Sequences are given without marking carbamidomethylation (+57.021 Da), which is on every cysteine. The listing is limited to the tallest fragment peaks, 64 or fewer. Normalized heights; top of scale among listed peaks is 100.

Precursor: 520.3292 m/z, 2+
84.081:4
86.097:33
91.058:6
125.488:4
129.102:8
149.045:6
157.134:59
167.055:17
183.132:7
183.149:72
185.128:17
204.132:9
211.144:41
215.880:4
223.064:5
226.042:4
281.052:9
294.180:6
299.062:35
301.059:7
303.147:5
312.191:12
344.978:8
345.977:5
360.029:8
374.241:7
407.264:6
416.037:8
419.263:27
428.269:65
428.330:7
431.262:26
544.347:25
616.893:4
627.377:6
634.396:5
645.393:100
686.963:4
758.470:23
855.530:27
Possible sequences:
1. ALPLTLGGLGK - 99%
PTMs: none | Calculated mass: 1038.6437 Da | Bond coverage: 7 of 10 | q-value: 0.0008 | From protein: Exoenzyme T (exoT, Q9I788) | Protein positions: 112-122 | Organism: Pseudomonas aeruginosa | Measured neutral mass: 1038.644 Da | Residues the ladder does not order: A1-L2, G8-L9, G10-K11
Fragment assignments: 204.132 = y2; 374.241 = y4; 431.262 = y5; 544.347 = y6; 645.393 = y7; 758.470 = y8; 855.530 = y9; 428.269 = y9++; 185.128 = b2; 129.102 = y1-H2O; 627.377 = y7-H2O; 419.263 = y9-H2O++; 157.134 = a2; 183.149 = internal LP-CO; 211.144 = internal LP; 294.180 = internal PLT-H2O; 312.191 = internal PLT; 84.081 = immonium K-NH3; 86.097 = immonium L/I

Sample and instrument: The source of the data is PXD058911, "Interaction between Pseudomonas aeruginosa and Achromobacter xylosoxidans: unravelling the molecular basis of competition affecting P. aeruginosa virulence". Organisms in this study: Pseudomonas aeruginosa and Achromobacter xylosoxidans. The sample was digested using trypsin. For these measurements the instrument was Q Exactive HF.